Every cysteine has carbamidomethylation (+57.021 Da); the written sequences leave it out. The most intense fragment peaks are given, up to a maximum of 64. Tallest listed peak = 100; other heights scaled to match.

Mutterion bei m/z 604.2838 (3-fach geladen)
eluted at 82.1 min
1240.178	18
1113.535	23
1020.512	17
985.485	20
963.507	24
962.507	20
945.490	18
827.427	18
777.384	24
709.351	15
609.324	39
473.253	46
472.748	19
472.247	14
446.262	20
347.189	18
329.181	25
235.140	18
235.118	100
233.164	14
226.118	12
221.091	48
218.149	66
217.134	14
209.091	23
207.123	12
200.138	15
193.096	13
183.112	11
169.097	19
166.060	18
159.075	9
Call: YGENPHQSAAFYVEAK
Posterior probability: 90%
Also possible: none
Chemical formula: C82H115N21O26; Monoisotopic mass: 1809.8322 Da; Error: -1.5 ppm; Share of listed intensity explained: 37%; Backbone bonds with an ion: 7 of 15; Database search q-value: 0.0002; Protein match: Bifunctional purine biosynthesis protein PurH (purH, Q9HUV9); Measured neutral mass: 1809.830 Da
Peak annotations: 218.149 y2 | 347.189 y3 | 446.262 y4 | 609.324 y5 | 827.427 y7 | 985.485 y9 | 221.091 b2 | 200.138 y2-H2O | 329.181 y3-H2O | 193.096 a2

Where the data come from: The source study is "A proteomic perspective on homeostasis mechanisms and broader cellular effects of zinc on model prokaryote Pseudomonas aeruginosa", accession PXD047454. Sampled organism(s): Pseudomonas aeruginosa PAO1. Recorded for this sample: material: cells; medium: M9 minimal medium; time: 16 h (mid-log phase). Enzyme used for proteolysis: trypsin. The mass spectrometer was Q Exactive.